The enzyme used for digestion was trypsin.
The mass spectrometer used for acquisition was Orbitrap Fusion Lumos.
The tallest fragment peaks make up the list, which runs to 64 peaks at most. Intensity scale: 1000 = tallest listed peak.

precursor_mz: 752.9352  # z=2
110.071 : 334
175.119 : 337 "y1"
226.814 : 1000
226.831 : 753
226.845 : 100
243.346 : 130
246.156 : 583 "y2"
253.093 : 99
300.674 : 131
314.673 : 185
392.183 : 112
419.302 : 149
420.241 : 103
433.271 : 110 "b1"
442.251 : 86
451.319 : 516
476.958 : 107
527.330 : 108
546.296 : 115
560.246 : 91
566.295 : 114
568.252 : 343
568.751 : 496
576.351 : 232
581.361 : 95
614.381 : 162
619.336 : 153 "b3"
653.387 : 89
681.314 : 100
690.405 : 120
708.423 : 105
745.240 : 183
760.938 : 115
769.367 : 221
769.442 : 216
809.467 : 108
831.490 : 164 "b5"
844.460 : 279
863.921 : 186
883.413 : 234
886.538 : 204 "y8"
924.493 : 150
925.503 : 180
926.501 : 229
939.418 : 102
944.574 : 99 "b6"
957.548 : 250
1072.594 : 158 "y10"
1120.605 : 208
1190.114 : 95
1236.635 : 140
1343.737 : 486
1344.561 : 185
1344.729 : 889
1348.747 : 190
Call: [TMTpro]-QADIVLLSDAR
Estimated confidence: 90%
Close rivals: -
Mods: a TMTpro tag on the N-terminus
Elemental formula: C59[13C]7H114N16[15N]2O21
Precursor mass error: -1.5 ppm
Cleavages seen: 6 of 10
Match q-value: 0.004
Neutral mass: 1503.856 Da
Order not shown by the fragments: A2-D3, I4-V5, L7-D9
Apparently also in the isolation window: [TMTpro]-DYADNHDYINALANSVR (3+, m/z 752.37): 546.30 = y5 | 769.37 = b4 | 844.46 = y8 | 883.41 = b5 | 957.55 = y9 | 1120.61 = y10